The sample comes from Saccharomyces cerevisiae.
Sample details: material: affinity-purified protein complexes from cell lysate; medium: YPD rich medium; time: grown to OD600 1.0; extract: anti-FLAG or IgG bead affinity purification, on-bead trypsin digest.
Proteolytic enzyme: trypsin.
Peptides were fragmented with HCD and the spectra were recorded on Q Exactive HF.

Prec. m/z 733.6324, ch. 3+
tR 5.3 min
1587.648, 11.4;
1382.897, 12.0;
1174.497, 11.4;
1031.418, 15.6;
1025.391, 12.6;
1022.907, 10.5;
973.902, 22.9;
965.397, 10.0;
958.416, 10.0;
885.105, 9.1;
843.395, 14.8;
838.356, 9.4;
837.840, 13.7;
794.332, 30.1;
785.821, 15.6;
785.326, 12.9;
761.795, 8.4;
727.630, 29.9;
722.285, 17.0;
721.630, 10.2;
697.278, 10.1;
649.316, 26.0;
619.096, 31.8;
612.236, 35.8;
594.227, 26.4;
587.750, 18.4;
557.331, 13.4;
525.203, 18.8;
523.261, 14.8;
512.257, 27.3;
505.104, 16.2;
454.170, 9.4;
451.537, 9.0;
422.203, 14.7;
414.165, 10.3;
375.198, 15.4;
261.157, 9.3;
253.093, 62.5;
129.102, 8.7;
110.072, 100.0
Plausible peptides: {"HDSNASPNSDSEDGHHHNNK": "99%"}
Monoisotopic mass: 2197.8758 Da
Precursor mass error: -0.2 ppm
Share of listed intensity explained: 79%
Cleavages seen: 12 of 19
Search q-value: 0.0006
Protein: Mitochondrial outer membrane protein OM14 (OM14, P38325)
Location: 7-26
Species: Saccharomyces cerevisiae
Precursor neutral mass: 2197.875 Da
Order not fixed by the main ion series: S3-N4, P7-D10, S11-E12, G14-H15, N19-K20
What each peak is:
110.072 → imm. H
129.102 → y1-H2O
253.093 → b2
261.157 → y2
375.198 → y3
414.165 → int PNSD
422.203 → y7^2
454.170 → b4
512.257 → y4
525.203 → b5
587.750 → y10^2
594.227 → b6-H2O
612.236 → b6
649.316 → y5
727.630 → precursor-H2O^3
785.326 → y14-H2O^2
785.821 → y14-NH3^2
794.332 → y14^2
837.840 → y15^2
843.395 → y7
958.416 → y8
965.397 → y18-NH3^2
973.902 → y18^2
1022.907 → y19-NH3^2
1025.391 → b10
1031.418 → y19^2
1174.497 → y10
1587.648 → y14